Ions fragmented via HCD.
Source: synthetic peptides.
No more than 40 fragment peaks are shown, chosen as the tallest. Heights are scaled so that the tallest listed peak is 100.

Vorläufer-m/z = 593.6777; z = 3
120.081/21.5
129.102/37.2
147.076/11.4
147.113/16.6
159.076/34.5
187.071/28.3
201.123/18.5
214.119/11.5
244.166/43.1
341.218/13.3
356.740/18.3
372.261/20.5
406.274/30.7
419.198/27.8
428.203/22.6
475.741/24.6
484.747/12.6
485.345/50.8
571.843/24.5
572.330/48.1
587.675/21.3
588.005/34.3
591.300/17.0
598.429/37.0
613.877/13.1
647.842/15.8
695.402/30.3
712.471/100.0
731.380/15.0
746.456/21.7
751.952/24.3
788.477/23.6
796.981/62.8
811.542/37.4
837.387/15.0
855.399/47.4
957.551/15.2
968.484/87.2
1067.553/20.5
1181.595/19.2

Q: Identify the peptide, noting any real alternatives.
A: DATYRFTIVNLLKPK
Conf.: 0.99

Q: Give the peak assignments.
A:
m/z 120.081: imm(F)
m/z 129.102: y1-H2O+
m/z 147.113: y1+
m/z 159.076: a2+
m/z 187.071: b2+
m/z 214.119: internal VN
m/z 244.166: y2+
m/z 341.218: internal NLL
m/z 356.740: y6++
m/z 372.261: y3+
m/z 406.274: y7++
m/z 419.198: b7-H2O++
m/z 428.203: b7++
m/z 475.741: b8-H2O++
m/z 484.747: b8++
m/z 485.345: y4+
m/z 587.675: parent-H2O+++
m/z 588.005: parent-NH3+++
m/z 591.300: b10++
m/z 598.429: y5+
m/z 647.842: b11++
m/z 712.471: y6+
m/z 746.456: y12++
m/z 796.981: y13++
m/z 811.542: y7+
m/z 837.387: b7-H2O+
m/z 855.399: b7+
m/z 968.484: b8+
m/z 1067.553: b9+
m/z 1181.595: b10+

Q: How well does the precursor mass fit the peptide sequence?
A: The calculated value is m/z 593.6770, and the resulting error is +1.2 ppm.

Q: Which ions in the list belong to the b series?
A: b2, b7, b8, b9, b10 and b11.

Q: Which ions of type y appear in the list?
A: y1, y2, y3, y4, y5, y6, y7, y12 and y13.